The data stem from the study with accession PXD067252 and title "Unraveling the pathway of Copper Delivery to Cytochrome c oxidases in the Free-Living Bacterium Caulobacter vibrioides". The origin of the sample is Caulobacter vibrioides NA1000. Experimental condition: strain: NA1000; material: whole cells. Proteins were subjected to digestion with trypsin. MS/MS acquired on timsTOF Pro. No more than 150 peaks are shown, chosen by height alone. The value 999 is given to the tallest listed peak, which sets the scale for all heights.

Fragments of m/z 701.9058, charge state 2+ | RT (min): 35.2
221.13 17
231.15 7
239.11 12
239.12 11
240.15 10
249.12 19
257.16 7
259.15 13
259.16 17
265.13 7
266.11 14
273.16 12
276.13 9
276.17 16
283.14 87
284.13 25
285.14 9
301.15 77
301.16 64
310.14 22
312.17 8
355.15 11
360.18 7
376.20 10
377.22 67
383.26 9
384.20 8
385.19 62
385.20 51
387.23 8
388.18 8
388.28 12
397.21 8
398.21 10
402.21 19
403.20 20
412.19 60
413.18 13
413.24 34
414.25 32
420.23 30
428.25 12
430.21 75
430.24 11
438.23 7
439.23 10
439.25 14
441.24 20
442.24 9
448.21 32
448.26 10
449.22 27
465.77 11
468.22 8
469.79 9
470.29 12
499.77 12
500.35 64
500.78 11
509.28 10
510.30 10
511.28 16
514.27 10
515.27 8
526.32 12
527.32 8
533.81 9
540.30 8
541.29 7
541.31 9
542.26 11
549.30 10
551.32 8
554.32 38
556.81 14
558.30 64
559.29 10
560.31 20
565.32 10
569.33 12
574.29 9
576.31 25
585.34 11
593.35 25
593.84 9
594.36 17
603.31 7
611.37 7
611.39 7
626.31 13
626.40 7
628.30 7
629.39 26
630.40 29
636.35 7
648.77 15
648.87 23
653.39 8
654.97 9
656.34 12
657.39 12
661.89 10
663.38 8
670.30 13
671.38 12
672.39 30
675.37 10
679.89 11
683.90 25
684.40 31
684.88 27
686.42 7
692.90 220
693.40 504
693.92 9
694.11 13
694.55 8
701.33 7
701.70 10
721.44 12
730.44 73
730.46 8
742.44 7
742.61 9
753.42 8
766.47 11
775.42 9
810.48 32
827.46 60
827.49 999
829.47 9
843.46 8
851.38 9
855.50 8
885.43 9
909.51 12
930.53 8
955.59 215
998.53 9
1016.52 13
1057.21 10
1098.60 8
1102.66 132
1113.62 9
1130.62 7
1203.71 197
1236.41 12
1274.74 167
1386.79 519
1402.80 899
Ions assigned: 221.13 = int(TF-CO), 249.12 = int(TF), 257.16 = y2-NH3+, 273.16 = a3+, 276.17 = int(FK), 283.14 = b3-H2O+, 284.13 = b3-NH3+, 301.15 = b3+, 377.22 = int(TFK), 414.25 = y7++, 430.21 = b4-H2O+, 441.24 = int(PTEL), 442.24 = int(PTEL) isotope, 448.21 = b4+, 469.79 = y8-NH3++, 499.77 = b9-H2O++, 500.35 = y4+, 556.81 = b10-NH3++, 558.30 = b5-H2O+, 559.29 = b5-NH3+, 565.32 = b10++, 576.31 = b5+, 593.35 = y10-H2O++, 593.84 = y10-H2O++ isotope, 611.39 = y5-H2O+, 629.39 = y5+, 656.34 = b6-NH3+, 692.90 = p-H2O++, 693.40 = p-NH3++, 730.44 = y6+, 810.48 = y7-NH3+, 827.49 = y7+, 885.43 = b8-H2O+, 955.59 = y8+, 998.53 = b9-H2O+, 1016.52 = b9+, 1102.66 = y9+, 1203.71 = y10+, 1274.74 = y11+, 1402.80 = p+
Top candidate: QATFKPTELLVR
Chance of being right: 99%
Monoisotopic mass: 1401.7980 Da | Intensity explained: 67% | Cleavages seen: 10 of 11 | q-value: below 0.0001 | Organism: Caulobacter vibrioides | Precursor neutral mass: 1401.797 Da | Residues the ladder does not order: V11-R12